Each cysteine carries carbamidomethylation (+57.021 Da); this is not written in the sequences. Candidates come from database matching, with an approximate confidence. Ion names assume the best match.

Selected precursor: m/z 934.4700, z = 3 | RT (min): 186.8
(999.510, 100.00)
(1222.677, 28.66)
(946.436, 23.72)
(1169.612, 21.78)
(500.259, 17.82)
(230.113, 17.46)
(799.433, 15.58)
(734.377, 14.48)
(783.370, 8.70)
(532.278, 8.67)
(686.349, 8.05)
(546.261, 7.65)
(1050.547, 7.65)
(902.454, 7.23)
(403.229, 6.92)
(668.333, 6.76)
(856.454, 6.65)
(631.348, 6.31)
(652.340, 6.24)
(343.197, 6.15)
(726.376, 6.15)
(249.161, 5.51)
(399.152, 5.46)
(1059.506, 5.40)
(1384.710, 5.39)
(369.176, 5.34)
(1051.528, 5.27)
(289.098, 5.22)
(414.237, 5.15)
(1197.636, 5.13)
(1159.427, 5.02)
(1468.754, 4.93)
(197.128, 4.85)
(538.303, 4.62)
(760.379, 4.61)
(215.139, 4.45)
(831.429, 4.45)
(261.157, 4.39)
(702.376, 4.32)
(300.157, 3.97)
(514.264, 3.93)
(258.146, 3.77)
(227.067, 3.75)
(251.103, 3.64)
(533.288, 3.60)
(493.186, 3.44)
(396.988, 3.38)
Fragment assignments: 261.157 = y2+ +NK, 403.229 = y4+ +AA, 532.278 = y5+ +E, 631.348 = y6+ +V, 702.376 = y7+ +A, 831.429 = y8+ +E, 902.454 = y9+ +A, 999.510 = y10+ +P, 500.259 = y10++, 1169.612 = y12+ +GL, 230.113 = b3+ +SAA, 343.197 = b4+ +L, 414.237 = b5+ +A, 686.349 = b8+ +SGQ, 799.433 = b9+ +L, 856.454 = b10+ +G, 1197.636 = b13+ +PLM, 514.264 = y5-H2O+, 668.333 = b8-H2O+, 289.098 = CQ internal, 300.157 = EAV internal, 369.176 = PAEA internal, 493.186 = CQFG internal
Top hit: SAALASGQLGPLMCQFGLPAEAVEAANK
Probability: 0.99
Runners-up: none
Formula: C121H197N33O39S2
Theoretical neutral mass: 2800.3888 Da
Error: -0.2 ppm
Explained intensity: 61%
Cleavages seen: 16 of 27
Protein: Proteasomal ubiquitin receptor ADRM1 (ADRM1, Q16186)
Location: 344-371
Neutral mass: 2800.388 Da

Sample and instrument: The sample was prepared from Homo sapiens. Experimental condition: material: cultured cells; medium: RPMI 1640 with 10% fetal calf serum. Fragment ions were generated by HCD.